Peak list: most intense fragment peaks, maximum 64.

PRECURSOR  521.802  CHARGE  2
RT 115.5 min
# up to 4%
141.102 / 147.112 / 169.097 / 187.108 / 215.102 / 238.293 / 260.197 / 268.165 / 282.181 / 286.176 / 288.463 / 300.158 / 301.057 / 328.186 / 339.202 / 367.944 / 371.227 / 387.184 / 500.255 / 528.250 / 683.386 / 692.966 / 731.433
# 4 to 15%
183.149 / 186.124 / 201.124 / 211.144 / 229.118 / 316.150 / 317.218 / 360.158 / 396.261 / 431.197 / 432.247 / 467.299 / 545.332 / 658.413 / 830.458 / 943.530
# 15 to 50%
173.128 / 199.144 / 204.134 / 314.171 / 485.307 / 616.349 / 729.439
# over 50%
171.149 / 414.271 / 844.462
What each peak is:
y4	414.271
a2	171.149
y8	844.462
b3	314.171
y5	485.307
y6	616.349
b2	199.144
y2	204.134
y7	729.439
internal DL-CO	201.124
internal DLM	360.158
internal DL	229.118
y2-H2O	186.124
y9	943.530
y4-H2O	396.261
y3	317.218
internal DLMA	431.197
internal PL	211.144
internal PL-CO	183.149
internal PLG	268.165
y1	147.112
internal AP	169.097
a3	286.176
internal APL	282.181
internal VDL	328.186
internal APLG	339.202
internal AP-CO	141.102
y2-NH3	187.108
internal VD	215.102
Proposed sequence: VVDLMAPLGK
Confidence: 0.99
Formula: C47H83N11O13S
Bond coverage: 9 of 9
Protein match: Transcription termination factor Rho (rho, A0A1Z3NDS0)
Position in protein: 305-314
Protein's organism: Bdellovibrio bacteriovorus
Precursor neutral mass: 1041.589 Da
Stretches of unproven order: none

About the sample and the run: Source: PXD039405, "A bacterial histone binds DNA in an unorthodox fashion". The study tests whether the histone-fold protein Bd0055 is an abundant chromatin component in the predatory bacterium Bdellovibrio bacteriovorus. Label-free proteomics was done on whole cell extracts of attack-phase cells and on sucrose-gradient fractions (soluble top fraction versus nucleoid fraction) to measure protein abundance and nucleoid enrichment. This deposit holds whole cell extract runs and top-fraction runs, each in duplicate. Experimental condition: organism: Bdellovibrio bacteriovorus; material: cells; extract: whole cell extract; method: Q Exactive, HCD, 120 min gradient. Proteins were proteolysed with trypsin. Frag. method: HCD.